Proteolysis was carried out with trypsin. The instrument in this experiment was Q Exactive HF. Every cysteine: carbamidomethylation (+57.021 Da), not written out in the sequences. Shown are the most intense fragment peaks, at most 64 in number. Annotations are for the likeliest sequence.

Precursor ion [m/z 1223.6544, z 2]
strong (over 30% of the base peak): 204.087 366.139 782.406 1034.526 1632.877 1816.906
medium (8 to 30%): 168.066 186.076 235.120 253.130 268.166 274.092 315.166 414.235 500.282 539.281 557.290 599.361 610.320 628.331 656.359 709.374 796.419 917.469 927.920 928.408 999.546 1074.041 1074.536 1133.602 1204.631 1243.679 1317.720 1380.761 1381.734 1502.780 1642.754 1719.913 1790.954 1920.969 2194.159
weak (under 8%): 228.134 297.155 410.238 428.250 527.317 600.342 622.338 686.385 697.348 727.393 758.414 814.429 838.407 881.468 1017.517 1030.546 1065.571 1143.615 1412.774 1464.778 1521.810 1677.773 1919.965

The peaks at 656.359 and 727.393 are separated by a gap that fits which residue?
Measured gap 71.034 versus residue mass 71.037: a match to alanine (A).

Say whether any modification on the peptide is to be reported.
No, nothing to report.

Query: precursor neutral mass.
Applying (m/z − 1.00728) × 2 yields 2445.294 Da.

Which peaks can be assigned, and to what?
253.130 y2, 709.374 y6, 838.407 y7, 1034.526 y9, 1133.602 y10, 1204.631 y11, 1317.720 y12, 1464.778 y13, 1632.877 y15, 1719.913 y16, 1790.954 y17, 1919.965 y18, 414.235 b4, 527.317 b5, 656.359 b6, 727.393 b7, 814.429 b8, 1412.774 b14, 2194.159 b21, 235.120 y2-18, 1017.517 y9-17, 268.166 b3-18, 796.419 b8-18, 228.134 VQ internal, 297.155 QAP internal, 315.166 SVQ internal, 428.250 SVQL internal, 1920.969 y18 M+1

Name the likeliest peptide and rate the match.
VSVQLEASPAFLAVPVEKEQAPH
ID confidence: high

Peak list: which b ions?
b4, b5, b6, b7, b8, b14 and b21.

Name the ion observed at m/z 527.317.
At m/z 527.317 the ion is b5, which denotes the first 5 residues (VSVQL), charge 1+.

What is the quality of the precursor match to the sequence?
The theoretical value, m/z 1223.6525, yields a relative error of +1.6 ppm.